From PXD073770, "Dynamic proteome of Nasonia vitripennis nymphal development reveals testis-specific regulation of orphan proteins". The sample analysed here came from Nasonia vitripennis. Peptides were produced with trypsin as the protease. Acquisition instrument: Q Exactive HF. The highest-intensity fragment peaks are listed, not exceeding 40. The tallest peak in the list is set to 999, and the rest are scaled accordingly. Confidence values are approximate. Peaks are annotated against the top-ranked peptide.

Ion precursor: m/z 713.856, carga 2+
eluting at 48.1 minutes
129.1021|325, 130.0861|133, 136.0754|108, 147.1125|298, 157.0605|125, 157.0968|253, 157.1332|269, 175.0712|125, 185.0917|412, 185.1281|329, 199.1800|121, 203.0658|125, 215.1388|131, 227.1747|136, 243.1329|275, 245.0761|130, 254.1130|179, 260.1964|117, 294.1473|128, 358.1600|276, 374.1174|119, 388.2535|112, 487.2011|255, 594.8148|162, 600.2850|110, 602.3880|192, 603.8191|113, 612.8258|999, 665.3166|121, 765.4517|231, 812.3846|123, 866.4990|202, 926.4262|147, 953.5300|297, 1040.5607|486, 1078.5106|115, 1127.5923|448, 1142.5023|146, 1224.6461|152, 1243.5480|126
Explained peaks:
| m/z | ion |
|---|---|
| 612.8258 | y11++ |
| 1040.5607 | y9 |
| 1127.5923 | y10 |
| 185.0917 | int PS |
| 129.1021 | y1-H2O |
| 147.1125 | y1 |
| 953.5300 | y8 |
| 157.0968 | int PS-CO |
| 765.4517 | y6 |
| 866.4990 | y7 |
| 602.3880 | y5 |
| 1224.6461 | y11 |
| 130.0861 | y1-NH3 |
| 215.1388 | int TL |
| 203.0658 | b2 |
| 175.0712 | a2 |
| 260.1964 | y2 |
| 603.8191 | y11-H2O++ |
| 388.2535 | y3 |
| 136.0754 | Y immonium |
Peptide call: SDPSSSTYTLQIK
Confidence in the match: almost certain
Molecular formula: C61H99N15O24
Calculated mass: 1425.6987 Da
Matched intensity: 61%
Bonds covered: 10 of 12
Species: Nasonia vitripennis
Measured neutral mass: 1425.697 Da